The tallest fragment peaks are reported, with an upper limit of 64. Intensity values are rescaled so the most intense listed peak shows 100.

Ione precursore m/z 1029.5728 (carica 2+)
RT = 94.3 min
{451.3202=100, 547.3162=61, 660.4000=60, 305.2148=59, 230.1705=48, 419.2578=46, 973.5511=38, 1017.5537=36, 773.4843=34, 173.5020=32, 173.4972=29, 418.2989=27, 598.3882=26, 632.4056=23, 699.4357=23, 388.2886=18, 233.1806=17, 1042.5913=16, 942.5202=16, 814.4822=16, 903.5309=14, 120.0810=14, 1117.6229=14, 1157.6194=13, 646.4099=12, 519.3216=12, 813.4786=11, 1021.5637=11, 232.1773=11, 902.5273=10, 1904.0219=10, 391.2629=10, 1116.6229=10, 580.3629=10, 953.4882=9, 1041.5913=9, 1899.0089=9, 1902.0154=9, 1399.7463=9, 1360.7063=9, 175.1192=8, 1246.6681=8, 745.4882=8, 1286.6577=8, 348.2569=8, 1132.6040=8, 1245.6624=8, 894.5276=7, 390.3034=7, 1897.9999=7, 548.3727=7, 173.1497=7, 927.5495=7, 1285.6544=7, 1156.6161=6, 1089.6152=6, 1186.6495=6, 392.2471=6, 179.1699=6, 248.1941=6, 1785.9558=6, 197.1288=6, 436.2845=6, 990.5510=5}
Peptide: (+304.21)-NQLIEDVENTFK(+304.21) (confidence 99%)
Mods: a TMTpro tag on the N-terminus and a TMTpro tag on K12; Monoisotopic mass: 2057.1290 Da; Precursor mass error: +1.0 ppm; Matched intensity: 56%; Cleavages seen: 11 of 11; Protein: Angiotensin-converting enzyme 2 (Ace2, Q5EGZ1); Location: 220-231
Matched peaks: 451.3202 (y1) | 547.3162 (b2) | 660.4000 (b3) | 305.2148 (cleaved tag) | 419.2578 (b1) | 1017.5537 (b6) | 773.4843 (b4) | 598.3882 (y2) | 632.4056 (a3) | 699.4357 (y3) | 942.5202 (y5) | 120.0810 (Imm-F) | 1117.6229 (b7 13C) | 519.3216 (a2) | 813.4786 (y4) | 902.5273 (b5) | 391.2629 (a1) | 1116.6229 (b7) | 1041.5913 (y6) | 1246.6681 (b8 13C) | 745.4882 (a4) | 1286.6577 (y8 13C) | 1245.6624 (b8) | 1285.6544 (y8) | 1156.6161 (y7)

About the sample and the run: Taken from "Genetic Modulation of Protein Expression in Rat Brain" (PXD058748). Material from Rattus norvegicus was analysed. Sample conditions: material: whole brain. The protease here was trypsin. Data were collected with HCD fragmentation on Orbitrap Fusion.